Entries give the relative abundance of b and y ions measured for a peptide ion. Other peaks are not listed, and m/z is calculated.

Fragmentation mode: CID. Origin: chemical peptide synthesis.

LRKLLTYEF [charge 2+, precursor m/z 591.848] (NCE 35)
<pre>
166.086   1 y1
256.189   1 b4^2+
270.192   5 b2
295.129   7 y2
363.255   3 b6^2+
398.287   13 b3
444.787   18 b7^2+
457.255   1 y7^2+
458.192   8 y3
509.308   100 b8^2+
511.371   15 b4
535.306   3 y8^2+
559.240   9 y4
624.456   34 b5
672.324   3 y5
725.503   22 b6
785.408   2 y6
888.567   43 b7
913.503   4 y7
1017.609   9 b8
</pre>

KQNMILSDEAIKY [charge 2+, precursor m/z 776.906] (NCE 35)
<pre>
257.161   1 b2
310.176   22 y2
364.710   1 b6^2+
369.687   1 y6^2+
371.204   1 b3
408.226   1 b7^2+
413.203   1 y7^2+
423.260   8 y3
494.297   4 y4
502.244   3 b4
530.261   1 b9^2+
565.779   3 b10^2+
591.807   1 y10^2+
615.328   11 b5
622.321   2 b11^2+
623.340   14 y5
648.829   1 y11^2+
686.369   17 b12^2+
712.858   6 y12^2+
728.412   23 b6
738.367   7 y6
815.444   6 b7
825.399   16 y7
930.471   24 b8
938.483   23 y8
1051.567   13 y9
1059.514   7 b9
1130.551   35 b10
1182.608   5 y10
1243.635   100 b11
1296.650   14 y11
1371.730   1 b12
1424.709   9 y12
</pre>

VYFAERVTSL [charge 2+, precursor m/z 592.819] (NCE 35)
<pre>
219.134   38 y2
263.139   35 b2
288.179   1 y5^2+
320.182   16 y3
388.219   1 y7^2+
410.207   20 b3
419.250   8 y4
433.232   6 b7^2+
481.245   11 b4
483.756   18 b8^2+
527.272   99 b9^2+
543.285   10 y9^2+
575.351   47 y5
610.287   6 b5
704.394   26 y6
766.388   14 b6
775.431   35 y7
865.457   47 b7
922.499   100 y8
966.504   91 b8
1053.536   8 b9
1085.563   2 y9
</pre>

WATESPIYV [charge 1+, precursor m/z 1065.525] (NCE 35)
<pre>
359.171   1 b3
394.234   1 y3
488.214   4 b4
491.286   68 y4
575.246   6 b5
578.318   26 y5
672.299   5 b6
785.383   54 b7
808.409   12 y7
948.446   100 b8
</pre>

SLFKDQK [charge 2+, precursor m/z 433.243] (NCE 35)
<pre>
147.113   2 y1
201.123   8 b2
275.171   38 y2
296.160   1 b5^2+
333.184   10 y5^2+
348.192   2 b3
360.190   1 b6^2+
390.198   6 y3
476.287   6 b4
518.293   5 y4
591.314   100 b5
665.362   29 y5
719.372   4 b6
778.446   1 y6
</pre>

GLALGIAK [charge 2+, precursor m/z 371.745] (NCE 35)
<pre>
147.113   1 y1
171.113   27 b2
218.150   3 y2
242.150   10 b3
251.173   1 y5^2+
286.692   1 y6^2+
331.234   2 y3
343.234   2 y7^2+
355.234   11 b4
388.255   20 y4
412.255   1 b5
501.340   18 y5
525.340   3 b6
572.377   100 y6
596.377   2 b7
</pre>

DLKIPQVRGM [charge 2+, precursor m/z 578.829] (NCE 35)
<pre>
207.080   1 y2
229.118   1 b2
284.179   1 b5^2+
344.184   2 y6^2+
348.208   1 b6^2+
357.213   7 b3
363.181   2 y3
400.726   1 y7^2+
462.249   1 y4
464.773   15 y8^2+
470.297   38 b4
475.793   2 b8^2+
504.303   3 b9^2+
521.315   25 y9^2+
590.308   1 y5
687.361   100 y6
695.409   1 b6
794.477   2 b7
800.445   21 y7
928.540   2 y8
950.578   1 b8
1007.600   1 b9
1041.624   1 y9
</pre>

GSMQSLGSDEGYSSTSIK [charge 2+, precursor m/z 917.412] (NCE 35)
<pre>
260.197   1 y2
276.101   1 b3
347.229   4 y3
404.160   2 b4
448.277   4 y4
491.192   4 b5
535.309   5 y5
587.267   3 y11^2+
604.276   12 b6
615.778   1 y12^2+
622.341   26 y6
661.297   4 b7
672.320   2 y13^2+
715.836   1 y14^2+
748.329   5 b8
779.865   10 y15^2+
785.404   8 y7
842.425   21 y8
845.385   10 y16^2+
863.356   6 b9
971.468   14 y9
992.399   5 b10
1049.420   3 b11
1086.495   21 y10
1173.527   28 y11
1212.484   20 b12
1230.548   100 y12
1299.516   4 b13
1343.633   19 y13
1386.548   2 b14
1430.665   27 y14
1487.595   3 b15
1558.723   1 y15
1574.628   1 b16
1687.712   4 b17
1689.764   1 y16
</pre>

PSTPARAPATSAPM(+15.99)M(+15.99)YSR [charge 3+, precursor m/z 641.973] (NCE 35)
<pre>
185.092   1 b2
213.111   1 y3^2+
262.151   1 y2
286.140   5 b3
305.669   1 b6^2+
341.188   1 b7^2+
360.146   1 y5^2+
383.193   1 b4
408.673   81 y6^2+
425.214   4 y3
425.233   4 b9^2+
444.191   9 y7^2+
475.756   8 b10^2+
487.707   7 y8^2+
519.272   12 b11^2+
538.231   6 y9^2+
554.791   41 b12^2+
572.250   6 y4
573.750   3 y10^2+
603.317   3 b13^2+
610.331   15 b6
622.276   6 y11^2+
676.835   1 b14^2+
681.368   3 b7
719.285   4 y5
735.845   3 y13^2+
750.353   3 b15^2+
771.364   5 y14^2+
778.421   3 b8
816.338   100 y6
819.890   89 y15^2+
831.884   3 b16^2+
849.458   5 b9
870.414   25 y16^2+
875.400   4 b17^2+
887.375   8 y7
913.930   23 y17^2+
950.505   5 b10
974.407   5 y8
1037.537   3 b11
1075.455   2 y9
1108.575   16 b12
1146.492   1 y10
1243.545   1 y11
1314.582   1 y12
</pre>

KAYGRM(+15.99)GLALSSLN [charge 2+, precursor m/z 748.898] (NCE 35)
<pre>
246.145   1 y2
333.177   1 y3
363.203   1 b3
420.209   3 y4
420.224   3 b4
447.237   1 b8^2+
482.755   2 b9^2+
533.293   3 y5
539.290   11 y10^2+
539.297   11 b10^2+
567.800   1 y11^2+
576.325   4 b5
582.813   11 b11^2+
604.330   2 y6
626.329   15 b12^2+
649.332   3 y12^2+
682.871   62 b13^2+
684.851   5 y13^2+
717.414   100 y7
723.361   3 b6
774.436   1 y8
780.382   1 b7
893.466   9 b8
921.471   1 y9
964.503   8 b9
1077.572   15 y10
1077.587   15 b10
1134.594   3 y11
1164.619   2 b11
1251.651   1 b12
1297.657   3 y12
1364.735   1 b13
1368.694   4 y13
</pre>

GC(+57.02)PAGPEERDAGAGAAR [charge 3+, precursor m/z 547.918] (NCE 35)
<pre>
159.100   1 y3^2+
175.119   1 y1
218.059   6 b2
223.130   1 y5^2+
246.156   1 y2
251.640   1 y6^2+
287.159   1 y7^2+
315.112   1 b3
317.193   1 y3
374.215   1 y4
386.149   2 b4
422.723   1 y9^2+
443.171   1 b5
445.252   1 y5
477.709   1 b9^2+
487.244   1 y10^2+
502.273   1 y6
540.224   1 b6
570.741   1 b11^2+
573.310   1 y7
599.251   1 b12^2+
600.292   3 y12^2+
628.803   7 y13^2+
634.770   1 b13^2+
663.281   1 b14^2+
664.321   2 y14^2+
669.266   1 b7
688.337   1 y8
698.799   1 b15^2+
712.847   100 y15^2+
734.318   1 b16^2+
792.863   1 y16^2+
798.309   1 b8
844.438   1 y9
973.481   1 y10
</pre>